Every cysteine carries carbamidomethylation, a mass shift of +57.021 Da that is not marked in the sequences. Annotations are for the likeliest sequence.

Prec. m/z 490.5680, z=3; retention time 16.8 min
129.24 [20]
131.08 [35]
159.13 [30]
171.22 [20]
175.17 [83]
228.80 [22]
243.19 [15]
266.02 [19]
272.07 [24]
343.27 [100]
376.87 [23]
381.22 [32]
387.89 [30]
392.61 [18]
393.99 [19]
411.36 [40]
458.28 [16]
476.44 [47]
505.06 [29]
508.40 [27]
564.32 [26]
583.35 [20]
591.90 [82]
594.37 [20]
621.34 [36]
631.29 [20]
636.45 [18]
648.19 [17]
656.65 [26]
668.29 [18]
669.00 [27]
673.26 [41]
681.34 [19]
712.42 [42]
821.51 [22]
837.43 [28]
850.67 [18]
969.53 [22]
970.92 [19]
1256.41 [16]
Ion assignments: 175.17 = y1 +R, 343.27 = y3 +PA, 458.28 = y4 +D, 621.34 = y5 +Y, 969.53 = y8 +PNH, 591.90 = y10++ +GR, 656.65 = y11++ +E, 159.13 = b2 +SA, 712.42 = b7, 564.32 = b10++ +HYD, 376.87 = b10+++, 476.44 = y8-H2O++, 131.08 = a2
ID: SAEGRPNHYDPAR (99%)
Mods: none
Calculated monoisotopic mass: 1468.6807 Da
Precursor mass error: +1.0 ppm
Matched intensity: 48%
Taxon: Deinococcus radiodurans
Measured neutral mass: 1468.682 Da
Order not fixed by the main ion series: S1-A2, G4-R5, P6-N7, P11-A12

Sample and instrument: The specimen is from Deinococcus radiodurans R1 = ATCC 13939 = DSM 20539. Sample details: strain: R1 (ATCC 13939); material: whole-cell lysate; genotype: wild type; treatment: 8-oxoG-modified RNA bait; medium: TGY; time: harvested at OD600 0.8; extract: RNA affinity pull-down eluate. The sample was digested using trypsin. The spectra were recorded with HCD fragmentation. Fragment tolerance: 0.5 m/z.